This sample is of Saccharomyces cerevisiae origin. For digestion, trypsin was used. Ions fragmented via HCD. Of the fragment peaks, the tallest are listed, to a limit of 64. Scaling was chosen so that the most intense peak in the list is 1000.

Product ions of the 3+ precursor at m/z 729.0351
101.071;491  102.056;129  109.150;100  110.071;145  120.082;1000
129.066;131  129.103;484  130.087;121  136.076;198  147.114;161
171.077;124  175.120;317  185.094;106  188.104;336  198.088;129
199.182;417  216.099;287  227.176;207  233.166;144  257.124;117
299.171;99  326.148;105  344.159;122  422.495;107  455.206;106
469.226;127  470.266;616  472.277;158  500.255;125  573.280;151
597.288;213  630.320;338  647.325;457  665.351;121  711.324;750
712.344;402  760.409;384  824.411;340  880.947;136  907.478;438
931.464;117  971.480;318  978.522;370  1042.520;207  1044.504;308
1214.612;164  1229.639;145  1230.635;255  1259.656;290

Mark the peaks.
175.120 [y1 +R]; 469.226 [y3 +FM[Oxidation]]; 597.288 [y4 +Q]; 711.324 [y5 +N]; 824.411 [y6 +I]; 971.480 [y7 +F]; 1042.520 [y8 +A]; 216.099 [b2 +NT]; 344.159 [b3 +Q]; 1044.504 [b9]; 1214.612 [b11 +VA]; 647.325 [y5-CH4SO]; 760.409 [y6-CH4SO]; 907.478 [y7-CH4SO]; 978.522 [y8-CH4SO]; 198.088 [b2-H2O]; 326.148 [b3-H2O]; 188.104 [a2]; 101.071 [Imm-Q]; 102.056 [Imm-E]; 120.082 [Imm-F]

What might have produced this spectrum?
NTQQLSDKEVAFINQFM[Oxidation]R
Certainty: firm

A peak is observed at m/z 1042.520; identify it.
The ion y8 gives the peak at m/z 1042.520; it corresponds to the last 8 residues (AFINQFMR), charge 1+.

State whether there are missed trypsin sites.
The chain stayed uncut after K8, which makes 1.